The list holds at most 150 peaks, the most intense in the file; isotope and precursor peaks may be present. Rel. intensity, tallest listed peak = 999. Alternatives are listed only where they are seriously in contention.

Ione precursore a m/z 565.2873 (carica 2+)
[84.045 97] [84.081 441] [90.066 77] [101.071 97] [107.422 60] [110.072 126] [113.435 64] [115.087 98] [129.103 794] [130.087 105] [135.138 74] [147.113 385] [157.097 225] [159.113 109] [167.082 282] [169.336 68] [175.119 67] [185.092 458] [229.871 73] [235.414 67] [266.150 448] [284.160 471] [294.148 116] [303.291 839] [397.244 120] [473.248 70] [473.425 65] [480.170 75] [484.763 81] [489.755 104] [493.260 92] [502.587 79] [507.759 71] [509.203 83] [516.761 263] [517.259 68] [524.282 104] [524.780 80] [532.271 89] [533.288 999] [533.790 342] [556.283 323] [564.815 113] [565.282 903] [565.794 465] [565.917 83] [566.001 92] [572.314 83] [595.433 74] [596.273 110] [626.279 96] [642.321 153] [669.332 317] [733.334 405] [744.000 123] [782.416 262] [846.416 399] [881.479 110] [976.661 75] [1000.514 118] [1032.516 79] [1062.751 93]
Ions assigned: 147.113: y(1), 294.148: y(2), 596.273: y(5), 733.334: y(6), 846.416: y(7), 473.248: y(8)(2+), 1032.516: y(9), 516.761: y(9)(2+), 185.092: b(2), 284.160: b(3), 397.244: b(4), 129.103: y(1)-H2O, 130.087: y(1)-NH3, 532.271: y(5)-CH4SO, 669.332: y(6)-CH4SO, 782.416: y(7)-CH4SO, 484.763: y(9)-CH4SO(2+), 507.759: y(9)-H2O(2+), 167.082: b(2)-H2O, 266.150: b(3)-H2O, 157.097: a(2), 533.288: precursor-CH4SO(2+), 556.283: precursor-H2O(2+), 84.081: imm(K-NH3), 110.072: imm(H), 517.259: y(9)(2+) 13C, 533.790: precursor-CH4SO(2+) 13C
Proposed peptide: PSVLHNTSM(+15.99)K
ID confidence: 0.99
Alternative assignments: none
Modified residues: oxidation on M9
Chemical formula: C47H80N14O16S
Monoisotopic mass: 1128.5597 Da
Error: +0.3 ppm
Bond coverage: 7 of 9
Precursor neutral mass: 1128.560 Da
Stretches of unproven order: N6-S8

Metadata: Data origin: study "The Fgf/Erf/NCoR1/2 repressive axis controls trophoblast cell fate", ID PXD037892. Species: Mus musculus. The sample: strain: TSGFP trophoblast stem cell line; material: trophoblast stem cells; genotype: Tbl1x-3xFlag overexpression; treatment: PD0325901; dose: 3 µM; extract: anti-FLAG co-immunoprecipitation of nuclear extract, on-bead digest; method: Q Exactive HF. Digestion enzyme: trypsin. Spectra were acquired by HCD fragmentation.